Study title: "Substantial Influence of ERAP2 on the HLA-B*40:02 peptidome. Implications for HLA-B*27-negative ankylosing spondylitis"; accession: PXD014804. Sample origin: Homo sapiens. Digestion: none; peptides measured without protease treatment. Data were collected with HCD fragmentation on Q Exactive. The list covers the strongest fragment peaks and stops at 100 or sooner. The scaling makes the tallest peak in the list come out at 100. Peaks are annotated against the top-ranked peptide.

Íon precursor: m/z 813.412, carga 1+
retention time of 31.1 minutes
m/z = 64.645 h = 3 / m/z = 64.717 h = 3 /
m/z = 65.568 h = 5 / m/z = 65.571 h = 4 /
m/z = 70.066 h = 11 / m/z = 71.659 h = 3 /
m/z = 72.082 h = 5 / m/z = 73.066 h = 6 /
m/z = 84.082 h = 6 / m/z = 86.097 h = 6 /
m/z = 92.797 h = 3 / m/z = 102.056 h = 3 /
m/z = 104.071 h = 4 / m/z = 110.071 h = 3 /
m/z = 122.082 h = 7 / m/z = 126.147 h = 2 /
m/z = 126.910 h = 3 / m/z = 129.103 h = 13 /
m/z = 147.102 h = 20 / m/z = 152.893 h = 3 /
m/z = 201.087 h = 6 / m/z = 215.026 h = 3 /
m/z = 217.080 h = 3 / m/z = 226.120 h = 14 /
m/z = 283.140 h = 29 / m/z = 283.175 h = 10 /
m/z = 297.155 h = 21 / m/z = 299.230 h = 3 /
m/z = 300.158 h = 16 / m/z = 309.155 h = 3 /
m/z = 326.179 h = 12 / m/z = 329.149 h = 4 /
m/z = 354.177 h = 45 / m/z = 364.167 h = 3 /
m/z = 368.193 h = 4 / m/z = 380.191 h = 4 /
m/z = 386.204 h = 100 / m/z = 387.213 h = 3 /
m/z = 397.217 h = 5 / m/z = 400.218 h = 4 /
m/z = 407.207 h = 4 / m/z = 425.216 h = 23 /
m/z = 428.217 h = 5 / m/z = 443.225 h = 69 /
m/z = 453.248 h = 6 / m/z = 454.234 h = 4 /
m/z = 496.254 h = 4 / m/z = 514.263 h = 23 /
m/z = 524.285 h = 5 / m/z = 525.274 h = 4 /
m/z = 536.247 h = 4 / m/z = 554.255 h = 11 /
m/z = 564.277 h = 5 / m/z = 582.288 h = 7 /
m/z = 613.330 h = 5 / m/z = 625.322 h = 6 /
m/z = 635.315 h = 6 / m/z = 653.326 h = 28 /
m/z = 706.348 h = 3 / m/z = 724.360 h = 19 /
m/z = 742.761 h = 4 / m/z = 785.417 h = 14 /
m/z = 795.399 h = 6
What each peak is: 386.204 y5, 443.225 y6, 514.263 y7, 613.330 y8, 201.087 b2, 300.158 b3, 428.217 b5, 582.288 b7, 653.326 b8, 724.360 b9, 564.277 b7-H2O, 635.315 b8-H2O, 706.348 b9-H2O, 400.218 a5, 795.399 precursor-H2O, 226.120 AGP internal, 283.140 AGPG internal, 297.155 PGAA internal, 70.066 immonium P, 72.082 immonium V, 102.056 immonium E
Rank 1: AEVAGPGAAA
Assignment confidence: 0.99
Next best: none
PTMs: none
Elemental formula: C34H56N10O13
Theoretical neutral mass: 812.4028 Da
Share of listed intensity explained: 57%
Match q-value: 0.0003
Protein: Ankyrin repeat and SAM domain-containing protein 6 (ANKS6, Q68DC2)
Position in protein: 52-61
Taxon: Homo sapiens
Precursor neutral mass: 812.405 Da